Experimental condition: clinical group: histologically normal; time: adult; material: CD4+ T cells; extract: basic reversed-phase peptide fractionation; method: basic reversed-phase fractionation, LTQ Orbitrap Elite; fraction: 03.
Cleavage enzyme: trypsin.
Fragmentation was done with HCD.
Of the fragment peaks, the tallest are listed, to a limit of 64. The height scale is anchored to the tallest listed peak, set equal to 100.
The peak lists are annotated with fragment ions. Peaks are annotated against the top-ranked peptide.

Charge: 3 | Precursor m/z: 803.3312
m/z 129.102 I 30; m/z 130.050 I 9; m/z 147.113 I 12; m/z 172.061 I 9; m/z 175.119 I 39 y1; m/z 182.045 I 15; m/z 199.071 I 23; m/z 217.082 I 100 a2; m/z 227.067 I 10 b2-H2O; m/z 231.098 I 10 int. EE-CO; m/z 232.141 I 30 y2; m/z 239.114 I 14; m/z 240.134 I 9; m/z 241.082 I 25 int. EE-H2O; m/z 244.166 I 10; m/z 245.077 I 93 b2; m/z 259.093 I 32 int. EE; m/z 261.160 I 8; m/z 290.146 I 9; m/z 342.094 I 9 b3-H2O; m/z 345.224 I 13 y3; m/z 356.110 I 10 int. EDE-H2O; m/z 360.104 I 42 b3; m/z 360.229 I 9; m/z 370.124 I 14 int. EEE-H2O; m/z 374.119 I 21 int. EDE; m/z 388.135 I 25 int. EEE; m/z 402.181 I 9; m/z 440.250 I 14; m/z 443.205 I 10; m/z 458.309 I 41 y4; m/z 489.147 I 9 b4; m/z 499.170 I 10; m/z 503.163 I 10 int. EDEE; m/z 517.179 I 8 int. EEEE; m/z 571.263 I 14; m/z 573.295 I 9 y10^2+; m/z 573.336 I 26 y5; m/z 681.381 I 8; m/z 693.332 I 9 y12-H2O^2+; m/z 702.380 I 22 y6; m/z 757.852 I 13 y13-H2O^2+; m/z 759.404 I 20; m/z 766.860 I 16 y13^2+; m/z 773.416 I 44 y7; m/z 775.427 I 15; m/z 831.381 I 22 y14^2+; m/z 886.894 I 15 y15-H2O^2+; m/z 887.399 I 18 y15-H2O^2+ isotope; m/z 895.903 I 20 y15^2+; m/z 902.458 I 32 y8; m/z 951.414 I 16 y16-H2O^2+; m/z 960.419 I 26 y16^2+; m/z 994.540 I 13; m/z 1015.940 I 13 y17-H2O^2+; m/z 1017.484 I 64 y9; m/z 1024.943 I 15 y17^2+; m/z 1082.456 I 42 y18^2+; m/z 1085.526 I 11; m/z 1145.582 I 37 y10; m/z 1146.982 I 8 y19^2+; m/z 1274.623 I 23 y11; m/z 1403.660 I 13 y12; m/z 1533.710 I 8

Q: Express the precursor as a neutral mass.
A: 2406.972 Da, found by subtracting 1.00728 from the m/z and multiplying the difference by 3.

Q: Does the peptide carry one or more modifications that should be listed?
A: Yes; deamidation on N1.

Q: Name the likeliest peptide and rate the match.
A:
1. N(+0.98)EDEEEEEEEKDEAEDLLGR (very high, 99%)